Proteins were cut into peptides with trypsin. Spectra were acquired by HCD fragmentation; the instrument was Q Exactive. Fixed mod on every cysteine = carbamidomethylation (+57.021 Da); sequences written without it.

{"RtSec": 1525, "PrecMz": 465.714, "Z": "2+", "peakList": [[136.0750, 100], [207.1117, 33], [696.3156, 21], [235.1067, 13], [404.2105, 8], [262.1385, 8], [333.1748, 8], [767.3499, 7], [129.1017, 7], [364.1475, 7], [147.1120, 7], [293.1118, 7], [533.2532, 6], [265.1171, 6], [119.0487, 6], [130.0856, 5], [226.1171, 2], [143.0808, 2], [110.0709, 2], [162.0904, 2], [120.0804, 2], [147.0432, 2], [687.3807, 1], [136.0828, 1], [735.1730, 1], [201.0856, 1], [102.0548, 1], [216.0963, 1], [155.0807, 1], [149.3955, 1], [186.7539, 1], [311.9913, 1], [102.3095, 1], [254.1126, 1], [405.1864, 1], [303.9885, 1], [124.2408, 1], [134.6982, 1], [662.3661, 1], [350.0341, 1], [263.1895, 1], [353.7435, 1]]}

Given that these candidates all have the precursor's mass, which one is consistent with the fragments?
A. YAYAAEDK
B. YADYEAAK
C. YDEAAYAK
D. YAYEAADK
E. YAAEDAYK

D

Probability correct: 0.99
Ions assigned: 102.0548 -> imm. E, 129.1017 -> y1-H2O, 130.0856 -> y1-NH3, 136.0750 -> imm. Y, 143.0808 -> int(AA), 147.1120 -> y1, 201.0856 -> int(EA), 207.1117 -> a2, 235.1067 -> b2, 262.1385 -> y2, 265.1171 -> int(YE-CO), 293.1118 -> int(YE), 333.1748 -> y3, 364.1475 -> int(AYE), 404.2105 -> y4, 533.2532 -> y5, 696.3156 -> y6, 767.3499 -> y7